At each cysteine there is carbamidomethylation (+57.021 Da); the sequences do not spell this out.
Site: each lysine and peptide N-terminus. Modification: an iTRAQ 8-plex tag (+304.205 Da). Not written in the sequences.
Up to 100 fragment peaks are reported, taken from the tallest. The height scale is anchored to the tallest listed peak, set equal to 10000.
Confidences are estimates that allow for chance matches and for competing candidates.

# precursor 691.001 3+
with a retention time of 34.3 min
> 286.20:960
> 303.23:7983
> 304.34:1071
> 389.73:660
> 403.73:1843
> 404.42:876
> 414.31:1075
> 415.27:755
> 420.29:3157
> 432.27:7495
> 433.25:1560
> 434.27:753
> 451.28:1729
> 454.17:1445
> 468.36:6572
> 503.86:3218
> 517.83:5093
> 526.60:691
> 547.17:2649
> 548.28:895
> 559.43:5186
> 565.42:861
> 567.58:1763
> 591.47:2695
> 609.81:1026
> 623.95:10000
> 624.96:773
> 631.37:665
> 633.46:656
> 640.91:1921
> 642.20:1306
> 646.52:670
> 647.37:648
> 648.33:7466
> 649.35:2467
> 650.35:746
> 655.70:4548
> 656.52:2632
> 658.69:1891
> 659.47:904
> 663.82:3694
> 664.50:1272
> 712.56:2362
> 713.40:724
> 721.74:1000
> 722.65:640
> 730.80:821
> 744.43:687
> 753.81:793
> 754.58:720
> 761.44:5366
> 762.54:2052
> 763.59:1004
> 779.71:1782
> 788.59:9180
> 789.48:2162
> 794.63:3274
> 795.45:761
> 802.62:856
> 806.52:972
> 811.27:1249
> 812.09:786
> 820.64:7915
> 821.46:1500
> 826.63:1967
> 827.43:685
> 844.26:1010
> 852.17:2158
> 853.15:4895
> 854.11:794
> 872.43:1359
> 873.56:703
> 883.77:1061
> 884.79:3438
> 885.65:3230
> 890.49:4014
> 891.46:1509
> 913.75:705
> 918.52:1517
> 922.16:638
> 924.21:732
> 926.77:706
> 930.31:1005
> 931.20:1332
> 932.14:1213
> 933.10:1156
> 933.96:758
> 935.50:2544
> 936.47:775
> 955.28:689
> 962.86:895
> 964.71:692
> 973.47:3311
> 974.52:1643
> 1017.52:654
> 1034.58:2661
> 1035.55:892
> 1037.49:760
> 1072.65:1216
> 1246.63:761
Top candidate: DRTEEVM[Oxidation]ELTDEQR
Assignment confidence: 99%
PTMs: oxidation on M7; Molecular formula: C76[13C]7H139N24[15N]O34S; Theoretical neutral mass: 2069.9842 Da; Intensity explained: 48%; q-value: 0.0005; Measured neutral mass: 2069.981 Da; Residues whose order the peaks leave open: R2-E4, Q13-R14
Marked peaks:
y2-NH3: 286.20
y2: 303.23
b4++: 403.73
b1: 420.29
y3: 432.27
y3 M+1: 433.25
b5++: 468.36
b6++: 517.83
y4: 547.17
y4 M+1: 548.28
b7++: 591.47
y5-NH3: 631.37
y10++: 633.46
y5: 648.33
y5 M+1: 649.35
b8++: 655.70
b9++: 712.56
y6-NH3: 744.43
y6: 761.44
y6 M+1: 762.54
b4: 806.52
b11++: 820.64
y13++: 826.63
y7-H2O: 872.43
y7-H2O M+1: 873.56
b12++: 884.79
y7: 890.49
y7 M+1: 891.46
b5-NH3: 918.52
b5: 935.50
b5 M+1: 936.47
b6-NH3: 1017.52
b6: 1034.58
b6 M+1: 1035.55
y8: 1037.49

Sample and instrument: The analysed material came from Rattus rattus. Recorded for this sample: material: INS-1E insulinoma cells; strain: INS-1E. Protein digestion was performed with trypsin. How were the spectra acquired? On LTQ Orbitrap Velos, using CID. MS2 resolution: low (0.5 m/z tolerance).